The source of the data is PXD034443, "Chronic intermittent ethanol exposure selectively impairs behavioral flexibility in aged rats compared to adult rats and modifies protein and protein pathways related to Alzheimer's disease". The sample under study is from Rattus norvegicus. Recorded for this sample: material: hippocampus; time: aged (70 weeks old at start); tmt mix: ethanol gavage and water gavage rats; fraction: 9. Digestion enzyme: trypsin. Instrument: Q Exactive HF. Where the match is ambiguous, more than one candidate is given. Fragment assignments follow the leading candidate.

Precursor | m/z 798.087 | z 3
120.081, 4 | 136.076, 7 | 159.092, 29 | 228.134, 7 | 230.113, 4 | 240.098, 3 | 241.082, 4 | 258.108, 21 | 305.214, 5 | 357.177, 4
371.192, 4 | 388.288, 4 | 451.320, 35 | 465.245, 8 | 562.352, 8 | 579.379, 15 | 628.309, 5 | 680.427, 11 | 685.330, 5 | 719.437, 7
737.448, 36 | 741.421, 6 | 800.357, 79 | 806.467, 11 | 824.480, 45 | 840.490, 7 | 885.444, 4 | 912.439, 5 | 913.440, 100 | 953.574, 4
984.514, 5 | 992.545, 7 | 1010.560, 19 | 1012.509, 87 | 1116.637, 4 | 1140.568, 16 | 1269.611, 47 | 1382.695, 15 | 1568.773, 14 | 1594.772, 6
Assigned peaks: y1 +K(tmtpro) (451.320); y2 +Q (579.379); y3 +T (680.427); y4 +G (737.448); y5 +S (824.480); y6 +W (1010.560); b1 +(tmtpro)-C(cam) (465.245); b2 +Y (628.309); b3 +G (685.330); b4 +D (800.357); b5 +L (913.440); b6 +V (1012.509); b7 +Q (1140.568); b8 +E (1269.611); b9 +L (1382.695); b10 +W (1568.773); y2-NH3 (562.352); y4-H2O (719.437); y5-H2O (806.467); y6-H2O (992.545); a5 (885.444); a6 (984.514); internal-VQ (228.134); internal-TQ (230.113); internal-QE-H2O (240.098); internal-QE (258.108); internal-VQE (357.177); internal-QEL (371.192); imm(Y) (136.076); imm(W) (159.092); cleaved tag (305.214)
Candidate sequences:
1. (tmtpro)-C(cam)YGDLVQELWSGTQK(tmtpro) (confidence 99%)
PTMs: a TMTpro tag on the N-terminus, carbamidomethylation on C1 and a TMTpro tag on K15
Molecular formula: C94[13C]14H168N22[15N]4O32S
Calculated mass: 2391.2390 Da